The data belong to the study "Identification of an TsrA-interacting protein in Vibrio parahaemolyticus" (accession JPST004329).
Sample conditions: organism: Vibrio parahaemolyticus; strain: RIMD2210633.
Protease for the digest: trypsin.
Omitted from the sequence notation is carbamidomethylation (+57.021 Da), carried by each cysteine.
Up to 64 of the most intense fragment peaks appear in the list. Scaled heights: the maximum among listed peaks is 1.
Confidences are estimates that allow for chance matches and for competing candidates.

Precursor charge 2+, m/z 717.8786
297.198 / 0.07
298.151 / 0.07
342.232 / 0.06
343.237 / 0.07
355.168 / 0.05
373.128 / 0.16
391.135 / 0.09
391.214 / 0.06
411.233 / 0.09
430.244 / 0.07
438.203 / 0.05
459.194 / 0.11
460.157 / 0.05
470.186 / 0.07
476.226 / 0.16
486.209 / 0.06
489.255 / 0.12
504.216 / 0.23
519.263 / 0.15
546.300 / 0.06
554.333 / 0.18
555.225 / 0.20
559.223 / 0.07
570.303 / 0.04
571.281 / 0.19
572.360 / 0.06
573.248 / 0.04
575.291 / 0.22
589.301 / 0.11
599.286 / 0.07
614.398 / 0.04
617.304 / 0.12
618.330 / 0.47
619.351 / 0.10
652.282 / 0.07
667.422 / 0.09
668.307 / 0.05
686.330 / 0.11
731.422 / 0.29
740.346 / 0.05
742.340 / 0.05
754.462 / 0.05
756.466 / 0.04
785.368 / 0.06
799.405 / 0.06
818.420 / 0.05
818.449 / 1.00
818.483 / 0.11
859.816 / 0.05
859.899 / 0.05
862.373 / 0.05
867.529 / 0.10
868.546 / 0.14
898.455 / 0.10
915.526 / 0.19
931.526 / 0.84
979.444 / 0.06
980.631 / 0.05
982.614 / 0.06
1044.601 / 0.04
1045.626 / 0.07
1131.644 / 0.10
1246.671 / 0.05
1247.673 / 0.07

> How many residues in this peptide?
A total of 13 residues.

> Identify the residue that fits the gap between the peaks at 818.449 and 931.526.
The residue matching the gap of 113.077 is leucine or isoleucine (L/I), residue mass 113.084.

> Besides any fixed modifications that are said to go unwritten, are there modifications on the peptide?
Yes, it has oxidation on M11.

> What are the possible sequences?
  GMDSLLSIVQM(+15.99)PK (99%)

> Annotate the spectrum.
391.135  b4
486.209  b5-H2O
504.216  b5
519.263  y4
554.333  y5-CH4SO
589.301  a6
599.286  b6-H2O
617.304  b6
618.330  y5
667.422  y6-CH4SO
686.330  b7-H2O
731.422  y6
799.405  b8-H2O
818.449  y7
867.529  y8-CH4SO
898.455  b9-H2O
931.526  y8
1044.601  y9
1131.644  y10
1246.671  y11
1247.673  y11 13C

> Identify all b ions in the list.
b4, b5 and b6.

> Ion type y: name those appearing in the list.
y4, y5, y6, y7, y8, y9, y10 and y11.